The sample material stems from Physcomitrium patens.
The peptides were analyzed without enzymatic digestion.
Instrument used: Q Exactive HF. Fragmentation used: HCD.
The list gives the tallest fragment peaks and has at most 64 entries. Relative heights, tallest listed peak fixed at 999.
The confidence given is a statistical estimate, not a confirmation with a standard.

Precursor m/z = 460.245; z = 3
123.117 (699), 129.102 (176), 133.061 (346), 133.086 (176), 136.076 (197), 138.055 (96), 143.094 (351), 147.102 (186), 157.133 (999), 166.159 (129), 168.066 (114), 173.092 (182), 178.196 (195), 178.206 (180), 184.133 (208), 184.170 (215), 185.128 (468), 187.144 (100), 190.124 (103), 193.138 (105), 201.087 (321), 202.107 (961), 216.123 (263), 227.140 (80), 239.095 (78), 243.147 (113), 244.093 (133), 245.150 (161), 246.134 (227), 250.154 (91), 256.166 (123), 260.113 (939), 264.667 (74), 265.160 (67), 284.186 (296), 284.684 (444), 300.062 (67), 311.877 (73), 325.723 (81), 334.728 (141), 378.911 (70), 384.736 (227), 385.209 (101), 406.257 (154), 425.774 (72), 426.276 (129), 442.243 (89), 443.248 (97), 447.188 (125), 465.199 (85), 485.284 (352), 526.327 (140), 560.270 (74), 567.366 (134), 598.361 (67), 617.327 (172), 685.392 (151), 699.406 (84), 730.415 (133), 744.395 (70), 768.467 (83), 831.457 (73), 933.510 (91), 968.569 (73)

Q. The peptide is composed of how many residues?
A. Residues: 13.

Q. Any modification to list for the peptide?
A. Modifications to report: none.

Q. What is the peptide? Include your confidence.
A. AIAEYTIKINEGG
Certainty: very strong
Could also be: none

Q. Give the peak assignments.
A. [(133.061, "y_2"), (136.076, "immonium Y"), (157.133, "a_2"), (185.128, "b_2"), (244.093, "y_3-H2O"), (256.166, "b_3"), (385.209, "b_4"), (465.199, "internal-AEYT"), (617.327, "y_6"), (730.415, "y_7"), (744.395, "b_7-H2O"), (831.457, "y_8")]

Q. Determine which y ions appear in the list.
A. y2, y6, y7 and y8.